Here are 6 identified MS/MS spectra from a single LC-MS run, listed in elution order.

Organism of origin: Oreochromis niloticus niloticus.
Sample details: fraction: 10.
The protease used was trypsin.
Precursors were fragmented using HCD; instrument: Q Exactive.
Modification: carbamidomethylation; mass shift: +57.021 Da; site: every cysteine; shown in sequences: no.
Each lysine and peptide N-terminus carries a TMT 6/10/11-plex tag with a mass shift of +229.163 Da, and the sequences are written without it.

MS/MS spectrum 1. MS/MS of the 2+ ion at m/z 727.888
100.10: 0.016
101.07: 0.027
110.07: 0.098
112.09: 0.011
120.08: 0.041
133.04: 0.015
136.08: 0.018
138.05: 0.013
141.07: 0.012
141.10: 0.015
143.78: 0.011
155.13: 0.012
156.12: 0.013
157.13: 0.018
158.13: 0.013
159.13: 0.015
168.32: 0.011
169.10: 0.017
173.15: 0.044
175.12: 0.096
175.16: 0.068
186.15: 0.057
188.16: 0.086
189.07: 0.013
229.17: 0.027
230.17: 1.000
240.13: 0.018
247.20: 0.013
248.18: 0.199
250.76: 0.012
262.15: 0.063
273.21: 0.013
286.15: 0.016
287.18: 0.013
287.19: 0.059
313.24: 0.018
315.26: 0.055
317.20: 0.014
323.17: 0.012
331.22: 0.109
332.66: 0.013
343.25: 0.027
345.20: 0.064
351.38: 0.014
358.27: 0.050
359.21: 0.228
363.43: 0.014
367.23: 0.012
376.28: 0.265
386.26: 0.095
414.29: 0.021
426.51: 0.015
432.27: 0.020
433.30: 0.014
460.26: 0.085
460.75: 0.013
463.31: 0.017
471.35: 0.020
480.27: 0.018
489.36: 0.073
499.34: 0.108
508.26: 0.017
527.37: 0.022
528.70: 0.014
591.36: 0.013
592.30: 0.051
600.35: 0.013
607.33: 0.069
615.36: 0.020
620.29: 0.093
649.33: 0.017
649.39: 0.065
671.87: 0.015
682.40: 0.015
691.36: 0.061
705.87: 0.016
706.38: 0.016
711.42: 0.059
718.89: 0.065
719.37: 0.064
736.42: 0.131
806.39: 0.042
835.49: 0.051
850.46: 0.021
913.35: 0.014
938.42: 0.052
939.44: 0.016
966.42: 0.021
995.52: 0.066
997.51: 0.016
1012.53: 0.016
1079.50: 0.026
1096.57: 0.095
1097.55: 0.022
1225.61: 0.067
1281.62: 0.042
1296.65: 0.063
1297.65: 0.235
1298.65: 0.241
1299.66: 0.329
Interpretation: ETCVSCLK (confidence 99%)
Elemental formula: C55[13C]8H109N13[15N]2O19S2; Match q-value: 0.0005; Protein: LIM domain and actin binding 1a (lima1a, I3KIB5); Organism: Oreochromis niloticus; Observed mass: 1453.761 Da
Ions assigned: C(cam) immonium (133.04), tag ion (230.17), a1 (331.22), y1-H2O (358.27), b1 (359.21), y1 (376.28), a2 (432.27), b2 (460.26), y2-H2O (471.35), y2 (489.36), a3 (592.30), b3 (620.29), y3 (649.39), precursor-H2O++ (718.89), y4 (736.42), b5 (806.39), y5 (835.49), b6 (966.42), y6 (995.52), b7 (1079.50), y7 (1096.57)

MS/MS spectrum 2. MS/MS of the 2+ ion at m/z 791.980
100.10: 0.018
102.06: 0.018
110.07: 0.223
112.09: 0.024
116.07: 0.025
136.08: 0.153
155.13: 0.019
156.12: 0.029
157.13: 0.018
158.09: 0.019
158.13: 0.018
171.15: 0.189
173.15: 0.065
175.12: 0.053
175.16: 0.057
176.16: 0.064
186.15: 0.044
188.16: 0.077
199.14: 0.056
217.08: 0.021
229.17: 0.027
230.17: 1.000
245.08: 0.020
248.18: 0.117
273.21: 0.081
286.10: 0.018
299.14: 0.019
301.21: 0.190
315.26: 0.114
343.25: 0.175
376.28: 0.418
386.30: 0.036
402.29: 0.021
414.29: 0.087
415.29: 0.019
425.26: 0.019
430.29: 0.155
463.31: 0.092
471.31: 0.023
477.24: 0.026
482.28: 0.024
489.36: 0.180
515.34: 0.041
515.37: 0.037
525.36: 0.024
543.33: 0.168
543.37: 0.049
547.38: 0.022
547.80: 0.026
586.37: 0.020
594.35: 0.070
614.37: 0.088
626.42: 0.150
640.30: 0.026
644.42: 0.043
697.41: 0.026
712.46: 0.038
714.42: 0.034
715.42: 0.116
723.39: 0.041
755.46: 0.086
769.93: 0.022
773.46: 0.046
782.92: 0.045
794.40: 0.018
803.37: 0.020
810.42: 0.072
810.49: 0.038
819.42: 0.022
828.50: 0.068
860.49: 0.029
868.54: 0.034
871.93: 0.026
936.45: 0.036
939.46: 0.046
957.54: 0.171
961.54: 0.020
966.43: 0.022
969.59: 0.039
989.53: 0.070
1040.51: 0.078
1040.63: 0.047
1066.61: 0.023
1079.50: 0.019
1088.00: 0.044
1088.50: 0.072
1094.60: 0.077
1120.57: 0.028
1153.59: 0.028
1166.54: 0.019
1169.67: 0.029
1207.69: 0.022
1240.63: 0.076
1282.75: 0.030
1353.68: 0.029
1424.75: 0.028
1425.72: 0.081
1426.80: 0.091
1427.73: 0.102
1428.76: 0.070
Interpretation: ALEATIEHIK (confidence 99%)
Elemental formula: C66[13C]8H125N15[15N]2O20; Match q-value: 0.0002; Protein: Talin 1 (TLN1, I3K0F0); Organism: Oreochromis niloticus; Observed mass: 1581.945 Da
Ions assigned: E immonium (102.06), H immonium (110.07), tag ion (230.17), a1 (273.21), b1 (301.21), y1 (376.28), a2 (386.30), b2 (414.29), y2 (489.36), a3 (515.34), b3 (543.33), b8++ (547.80), a4 (586.37), b4 (614.37), y3 (626.42), b5-H2O (697.41), b5 (715.42), y4 (755.46), b6-H2O (810.49), b6 (828.50), y5 (868.54), b7 (957.54), y6 (969.59), y7 (1040.63), a8 (1066.61), b8 (1094.60), y8 (1169.67), b9 (1207.69), y9 (1282.75)
Probably mixed in: LSLTESEMSK (2+), giving b2 (430.29), y2 (463.31), b3 (543.37), y3 (594.35), b4 (644.42), y4 (723.39), b5 (773.46), y5 (810.42), b6 (860.49), y6 (939.46), b7 (989.53), y7 (1040.51), b8 (1120.57), y8 (1153.59), y9 (1240.63)

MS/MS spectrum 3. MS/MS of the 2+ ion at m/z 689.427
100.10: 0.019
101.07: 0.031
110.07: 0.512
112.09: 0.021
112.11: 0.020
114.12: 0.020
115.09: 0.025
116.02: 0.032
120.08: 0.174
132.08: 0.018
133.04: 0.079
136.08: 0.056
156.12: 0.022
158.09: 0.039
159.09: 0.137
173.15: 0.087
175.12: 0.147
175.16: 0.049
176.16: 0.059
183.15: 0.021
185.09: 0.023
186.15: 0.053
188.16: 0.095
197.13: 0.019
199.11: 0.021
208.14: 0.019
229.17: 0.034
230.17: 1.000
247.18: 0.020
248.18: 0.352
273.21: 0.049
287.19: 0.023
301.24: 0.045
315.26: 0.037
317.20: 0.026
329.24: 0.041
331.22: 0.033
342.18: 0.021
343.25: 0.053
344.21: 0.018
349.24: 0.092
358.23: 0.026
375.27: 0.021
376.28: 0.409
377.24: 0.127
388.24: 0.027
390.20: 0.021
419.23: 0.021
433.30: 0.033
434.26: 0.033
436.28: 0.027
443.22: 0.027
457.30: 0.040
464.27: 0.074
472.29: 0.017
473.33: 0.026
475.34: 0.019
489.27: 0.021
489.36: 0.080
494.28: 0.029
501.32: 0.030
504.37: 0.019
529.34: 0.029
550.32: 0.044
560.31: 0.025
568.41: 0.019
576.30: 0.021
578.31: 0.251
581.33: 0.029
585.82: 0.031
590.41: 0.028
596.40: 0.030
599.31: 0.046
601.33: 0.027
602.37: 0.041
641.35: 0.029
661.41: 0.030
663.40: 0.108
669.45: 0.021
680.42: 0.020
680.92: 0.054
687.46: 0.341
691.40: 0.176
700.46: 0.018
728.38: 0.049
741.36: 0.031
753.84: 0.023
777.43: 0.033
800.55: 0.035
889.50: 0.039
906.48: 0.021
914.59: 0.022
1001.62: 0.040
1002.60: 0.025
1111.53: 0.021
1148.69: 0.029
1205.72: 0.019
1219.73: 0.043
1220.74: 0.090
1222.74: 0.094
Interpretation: FSNLPTIK (confidence 99%)
Elemental formula: C59[13C]8H110N12[15N]2O16; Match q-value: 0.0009; Protein: Collagen type VI alpha 3 chain (COL6A3, A0A669BIT2); Organism: Oreochromis niloticus; Observed mass: 1376.839 Da
Ions assigned: F immonium (120.08), tag ion (230.17), a1 (349.24), y1 (376.28), b1 (377.24), a2 (436.28), b2 (464.27), y2 (489.36), a3 (550.32), b3-H2O (560.31), b3 (578.31), y3 (590.41), a4 (663.40), y4-H2O (669.45), precursor-H2O++ (680.42), precursor-NH3++ (680.92), y4 (687.46), b4 (691.40), y5 (800.55), b6 (889.50), y6 (914.59), y7 (1001.62)

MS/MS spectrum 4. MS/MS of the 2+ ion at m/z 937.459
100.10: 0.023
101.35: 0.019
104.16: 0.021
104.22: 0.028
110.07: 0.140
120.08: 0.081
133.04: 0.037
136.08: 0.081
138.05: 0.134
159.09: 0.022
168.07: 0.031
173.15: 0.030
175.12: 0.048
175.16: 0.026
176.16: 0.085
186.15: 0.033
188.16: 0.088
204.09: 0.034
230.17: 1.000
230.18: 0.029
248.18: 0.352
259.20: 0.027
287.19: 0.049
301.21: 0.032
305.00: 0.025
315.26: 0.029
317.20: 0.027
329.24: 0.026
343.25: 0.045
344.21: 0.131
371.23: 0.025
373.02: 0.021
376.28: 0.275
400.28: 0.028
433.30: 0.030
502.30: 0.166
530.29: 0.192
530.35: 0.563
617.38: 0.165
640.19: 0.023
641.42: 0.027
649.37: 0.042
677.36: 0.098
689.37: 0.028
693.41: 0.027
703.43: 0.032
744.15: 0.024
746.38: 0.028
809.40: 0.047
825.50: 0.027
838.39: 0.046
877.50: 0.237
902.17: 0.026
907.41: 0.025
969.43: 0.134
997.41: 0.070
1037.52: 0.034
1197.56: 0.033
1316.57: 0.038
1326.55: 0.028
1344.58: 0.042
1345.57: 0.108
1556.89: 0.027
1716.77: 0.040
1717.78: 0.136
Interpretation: GGWFCCPYSPGK (confidence 99%)
Elemental formula: C80[13C]8H126N18[15N]2O21S2; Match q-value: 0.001; Observed mass: 1872.903 Da
Ions assigned: F immonium (120.08), C(cam) immonium (133.04), Y immonium (136.08), W immonium (159.09), tag ion (230.17), a1 (259.20), b1 (287.19), b2 (344.21), y1 (376.28), y2 (433.30), a3 (502.30), b3 (530.29), y3 (530.35), y4 (617.38), a4 (649.37), b4 (677.36), y6 (877.50), a6 (969.43), b6 (997.41), y7 (1037.52), y8 (1197.56), a9 (1316.57), b9-H2O (1326.55), b9 (1344.58)

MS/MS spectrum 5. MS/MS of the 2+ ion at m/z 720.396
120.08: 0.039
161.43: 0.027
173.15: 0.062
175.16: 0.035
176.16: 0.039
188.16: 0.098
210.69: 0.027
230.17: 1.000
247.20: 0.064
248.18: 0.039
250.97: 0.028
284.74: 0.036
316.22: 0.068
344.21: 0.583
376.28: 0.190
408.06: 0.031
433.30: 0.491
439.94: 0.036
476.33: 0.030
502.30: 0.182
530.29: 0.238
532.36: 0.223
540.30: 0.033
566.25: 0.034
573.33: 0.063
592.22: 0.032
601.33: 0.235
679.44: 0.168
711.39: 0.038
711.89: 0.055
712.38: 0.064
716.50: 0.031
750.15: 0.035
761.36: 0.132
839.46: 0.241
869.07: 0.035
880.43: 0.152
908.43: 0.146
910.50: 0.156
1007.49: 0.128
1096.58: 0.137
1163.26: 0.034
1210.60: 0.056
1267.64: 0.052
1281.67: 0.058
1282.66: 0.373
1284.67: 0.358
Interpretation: NWACFVGK (confidence 99%)
Elemental formula: C61[13C]8H104N14[15N]2O15S; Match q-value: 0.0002; Protein: Dipeptidyl peptidase 1 (CTSC, I3JC51); Organism: Oreochromis niloticus; Observed mass: 1438.777 Da
Ions assigned: F immonium (120.08), tag ion (230.17), a1 (316.22), b1 (344.21), y1 (376.28), y2 (433.30), a2 (502.30), b2 (530.29), y3 (532.36), a3 (573.33), b3 (601.33), y4 (679.44), precursor-H2O++ (711.39), precursor-NH3++ (711.89), precursor-NH3++ isotope (712.38), b4 (761.36), y5 (839.46), a5 (880.43), b5 (908.43), y6 (910.50), b6 (1007.49), y7 (1096.58)

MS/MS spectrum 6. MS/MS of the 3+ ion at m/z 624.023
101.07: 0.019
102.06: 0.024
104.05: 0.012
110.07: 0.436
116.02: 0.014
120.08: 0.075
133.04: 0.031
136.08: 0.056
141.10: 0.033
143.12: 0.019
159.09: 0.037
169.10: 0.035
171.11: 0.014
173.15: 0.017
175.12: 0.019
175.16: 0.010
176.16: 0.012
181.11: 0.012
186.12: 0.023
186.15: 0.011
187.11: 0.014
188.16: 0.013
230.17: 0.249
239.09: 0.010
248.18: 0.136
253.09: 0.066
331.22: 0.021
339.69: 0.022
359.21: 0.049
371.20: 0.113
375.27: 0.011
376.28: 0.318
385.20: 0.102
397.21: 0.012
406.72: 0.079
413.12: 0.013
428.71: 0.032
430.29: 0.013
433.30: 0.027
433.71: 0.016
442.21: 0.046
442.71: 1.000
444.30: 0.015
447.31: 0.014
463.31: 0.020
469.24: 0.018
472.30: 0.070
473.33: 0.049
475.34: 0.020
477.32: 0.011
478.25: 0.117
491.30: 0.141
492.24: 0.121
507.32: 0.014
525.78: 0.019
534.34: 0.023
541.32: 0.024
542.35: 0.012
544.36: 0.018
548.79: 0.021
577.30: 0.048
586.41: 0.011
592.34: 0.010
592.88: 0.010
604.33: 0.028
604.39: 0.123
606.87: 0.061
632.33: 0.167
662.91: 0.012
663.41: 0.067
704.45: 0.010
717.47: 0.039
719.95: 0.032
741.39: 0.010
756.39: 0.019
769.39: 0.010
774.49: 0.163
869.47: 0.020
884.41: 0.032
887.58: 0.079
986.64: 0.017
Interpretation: EICHDVLGLLDK (confidence 99%)
Elemental formula: C77[13C]8H142N18[15N]2O24S; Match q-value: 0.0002; Protein: 14-3-3 domain-containing protein (LOC100691663, I3JIH8); Organism: Oreochromis niloticus; Observed mass: 1869.047 Da
Ions assigned: E immonium (102.06), H immonium (110.07), C(cam) immonium (133.04), internal LG-CO (143.12), internal LG (171.11), tag ion (230.17), internal HD (253.09), a1 (331.22), b1 (359.21), y1 (376.28), b4++ (385.20), internal CHD (413.12), b5-H2O++ (433.71), b5++ (442.71), a2 (444.30), b2 (472.30), y2 (491.30), b6++ (492.24), b7++ (548.79), b8++ (577.30), a3 (604.33), y3 (604.39), b3 (632.33), y4 (717.47), a4 (741.39), b4 (769.39), y5 (774.49), b5 (884.41), y6 (887.58), y7 (986.64)